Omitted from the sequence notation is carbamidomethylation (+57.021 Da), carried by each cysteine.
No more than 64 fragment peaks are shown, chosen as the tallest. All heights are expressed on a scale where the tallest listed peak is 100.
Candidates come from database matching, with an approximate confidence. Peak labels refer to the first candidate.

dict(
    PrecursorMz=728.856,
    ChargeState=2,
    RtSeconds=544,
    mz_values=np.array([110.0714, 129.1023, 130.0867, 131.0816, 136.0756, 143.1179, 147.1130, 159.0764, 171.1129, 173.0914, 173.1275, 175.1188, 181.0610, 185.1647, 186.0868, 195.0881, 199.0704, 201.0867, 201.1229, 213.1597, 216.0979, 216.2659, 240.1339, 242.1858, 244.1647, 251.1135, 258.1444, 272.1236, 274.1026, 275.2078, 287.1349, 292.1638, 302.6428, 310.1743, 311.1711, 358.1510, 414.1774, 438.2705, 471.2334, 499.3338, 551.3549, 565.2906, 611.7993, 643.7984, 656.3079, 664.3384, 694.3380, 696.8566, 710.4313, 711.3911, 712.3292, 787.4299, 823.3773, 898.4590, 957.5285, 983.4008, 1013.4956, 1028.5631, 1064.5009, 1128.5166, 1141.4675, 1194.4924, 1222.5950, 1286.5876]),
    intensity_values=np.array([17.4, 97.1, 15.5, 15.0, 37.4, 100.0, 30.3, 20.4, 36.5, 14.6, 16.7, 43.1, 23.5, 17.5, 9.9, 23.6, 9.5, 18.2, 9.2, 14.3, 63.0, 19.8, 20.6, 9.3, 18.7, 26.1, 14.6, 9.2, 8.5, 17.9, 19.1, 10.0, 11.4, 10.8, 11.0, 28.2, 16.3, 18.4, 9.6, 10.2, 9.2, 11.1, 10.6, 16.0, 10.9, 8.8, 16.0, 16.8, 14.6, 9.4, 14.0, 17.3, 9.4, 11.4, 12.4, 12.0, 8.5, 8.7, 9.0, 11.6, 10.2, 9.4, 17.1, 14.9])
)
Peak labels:
143.1179  a(2)
129.1023  y(1)-H2O
136.0756  immonium Y
171.1129  b(2)
147.1130  y(1)
240.1339  b(3)-H2O
438.2705  y(3)
275.2078  y(2)
1222.5950  y(11)-CH4SO
696.8566  precursor-CH4SO^2+
643.7984  y(11)^2+
130.0867  y(1)-NH3
1286.5876  y(11)
258.1444  b(3)
1128.5166  y(9)
898.4590  y(7)
311.1711  b(4)-H2O
611.7993  y(11)-CH4SO^2+
551.3549  y(4)
1013.4956  y(8)
274.1026  internal SAD
Possible peptides: {"GISADDM(ox)EALYKK": "high"}
Monoisotopic mass: 1455.6915 Da
Matched intensity: 43%
Cleavages seen: 9 of 12
From protein: Large ribosomal subunit protein uL18 C-terminal eukaryotes domain-containing protein (LOC100833119, I1IKC7)
Residues: 229-241
Species: Brachypodium distachyon
Neutral mass: 1455.697 Da

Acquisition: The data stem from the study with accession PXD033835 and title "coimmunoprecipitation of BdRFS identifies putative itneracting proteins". The sample under study is from Brachypodium distachyon. Recorded for this sample: material: leaf; health: healthy; extract: co-immunoprecipitation eluate, in-gel trypsin digest. The protease here was trypsin. Fragment spectra were generated by HCD and measured on Q Exactive HF.